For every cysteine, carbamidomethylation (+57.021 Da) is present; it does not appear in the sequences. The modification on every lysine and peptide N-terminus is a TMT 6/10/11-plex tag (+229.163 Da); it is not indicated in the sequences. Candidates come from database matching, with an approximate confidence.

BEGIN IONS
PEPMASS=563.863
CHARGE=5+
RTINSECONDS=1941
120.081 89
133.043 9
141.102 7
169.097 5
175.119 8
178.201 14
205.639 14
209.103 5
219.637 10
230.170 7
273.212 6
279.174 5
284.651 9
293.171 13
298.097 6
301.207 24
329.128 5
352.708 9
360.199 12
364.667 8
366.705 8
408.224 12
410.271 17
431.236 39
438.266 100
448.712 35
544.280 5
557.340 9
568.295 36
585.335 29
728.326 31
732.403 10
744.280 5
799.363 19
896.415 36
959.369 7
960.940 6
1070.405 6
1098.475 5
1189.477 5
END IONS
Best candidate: AHFFTQGSAHSDTTSDPACHAANR - 99%
Mods: only the fixed ones | Molecular formula: C115[13C]4H176N37[15N]O40S | Species: Mus musculus | Neutral mass: 2814.279 Da | Order not fixed by the main ion series: T5-T14, S15-D16, A22-N23
What each peak is:
120.081: immonium F
133.043: immonium C(cam)
141.102: PA-CO internal
169.097: PA internal
175.119: y1
209.103: AH internal
219.637: b2²⁺
230.170: cleaved tag
273.212: a1
284.651: y5²⁺
293.171: b3²⁺
298.097: CH internal
301.207: b1
329.128: PAC internal
360.199: y3
364.667: y6²⁺
366.705: b4²⁺
408.224: b5-H2O²⁺
410.271: a2
431.236: y4
438.266: b2
448.712: y8²⁺
544.280: b8-H2O²⁺
557.340: a3
568.295: y5
585.335: b3
728.326: y6
732.403: b4
799.363: y7
896.415: y8
1098.475: y10

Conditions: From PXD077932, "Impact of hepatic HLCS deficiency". The sample was obtained from Mus musculus. Sample details: run type: fraction series; material: liver; genotype: Hlcs floxed; time: 24 h fasted; tmt mix: eGFP-injected control and iCre-injected Hlcs liver knockout; fraction: 5. Proteolysis: trypsin. MS2 spectra: HCD, acquired on Orbitrap Fusion Lumos.